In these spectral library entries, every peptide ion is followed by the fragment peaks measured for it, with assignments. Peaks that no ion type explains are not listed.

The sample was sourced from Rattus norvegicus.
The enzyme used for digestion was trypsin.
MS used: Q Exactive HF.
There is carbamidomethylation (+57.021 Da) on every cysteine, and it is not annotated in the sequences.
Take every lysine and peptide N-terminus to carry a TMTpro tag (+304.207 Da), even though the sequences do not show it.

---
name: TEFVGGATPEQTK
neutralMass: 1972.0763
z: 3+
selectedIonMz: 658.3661
mz: [1067.5692, 1049.5580, 1039.5752, 1007.5694, 966.5211, 938.5262, 906.5206, 895.4836, 889.4953, 888.5104, 867.4899, 838.4624, 809.4684, 792.4465, 791.4580, 781.4410, 763.4305, 753.4464, 682.3727, 680.4260, 664.3623, 663.3993, 662.4156, 654.3782, 552.3672, 535.3043, 534.3560, 456.2084, 451.3195, 444.7587, 406.2616, 355.1609, 305.2141, 287.1348, 230.1133, 227.1024, 214.1184, 212.1027, 199.1075, 186.0871, 173.0918, 171.1126, 120.0807]
RelativeIntensity: [29, 10, 6, 7, 42, 12, 97, 64, 10, 5, 5, 42, 23, 3, 8, 62, 8, 10, 100, 43, 10, 20, 16, 12, 63, 31, 3, 4, 48, 8, 8, 16, 9, 6, 6, 26, 3, 3, 24, 3, 6, 4, 13]
label: ["b(8)+", "b(8)-H2O+", "a(8)+", "y(6)+", "b(7)+", "a(7)+", "y(5)+", "b(6)+", "y(5)-NH3+", "y(5)-H2O+", "a(6)+", "b(5)+", "y(4)+", "y(4)-NH3+", "y(4)-H2O+", "b(4)+", "b(4)-H2O+", "a(4)+", "b(3)+", "y(3)+", "b(3)-H2O+", "y(3)-NH3+", "y(3)-H2O+", "a(3)+", "y(2)+", "b(2)+", "y(2)-H2O+", "TPEQ internal", "y(1)+", "y(5)-H2O++", "b(1)+", "PEQ internal", "tag ion", "GGAT internal", "QT internal", "PE internal", "VGG internal", "QT-H2O internal", "TP internal", "GGA internal", "AT internal", "TP-CO internal", "Imm-F"]
ID confidence: 0.99